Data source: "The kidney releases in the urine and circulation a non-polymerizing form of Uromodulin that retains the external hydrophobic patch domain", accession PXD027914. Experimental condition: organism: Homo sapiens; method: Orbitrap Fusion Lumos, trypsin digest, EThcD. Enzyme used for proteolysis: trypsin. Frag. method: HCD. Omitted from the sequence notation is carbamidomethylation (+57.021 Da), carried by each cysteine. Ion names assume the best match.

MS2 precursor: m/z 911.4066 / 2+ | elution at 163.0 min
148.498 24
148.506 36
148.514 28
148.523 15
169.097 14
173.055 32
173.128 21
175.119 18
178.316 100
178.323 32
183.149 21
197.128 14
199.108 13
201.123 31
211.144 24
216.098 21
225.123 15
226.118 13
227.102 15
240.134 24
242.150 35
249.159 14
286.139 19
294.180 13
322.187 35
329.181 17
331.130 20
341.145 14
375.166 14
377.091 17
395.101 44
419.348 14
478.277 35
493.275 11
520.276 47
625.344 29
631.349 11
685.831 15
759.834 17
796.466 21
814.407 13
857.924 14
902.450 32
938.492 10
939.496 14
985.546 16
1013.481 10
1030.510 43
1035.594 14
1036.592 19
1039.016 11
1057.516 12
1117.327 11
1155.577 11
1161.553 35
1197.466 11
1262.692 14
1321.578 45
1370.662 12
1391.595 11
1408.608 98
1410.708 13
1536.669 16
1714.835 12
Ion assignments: y8 at 1030.510, y4 at 478.277, y2 at 322.187, y7 at 902.450, y5 at 625.344, y1 at 175.119, b2-H2O at 225.123, b9 at 1197.466, y8-NH3 at 1013.481
Proposed peptide: ELQNCM(ox)QNYFGVFR
ID confidence: probable, 90%
Runners-up: none found
Modifications: oxidation on M6 | Formula: C79H116N22O24S2 | Calculated monoisotopic mass: 1820.7974 Da | Mass error: +0.7 ppm | Precursor neutral mass: 1820.799 Da | Residues the ladder does not order: E1-M6, N8-Y9, G11-V12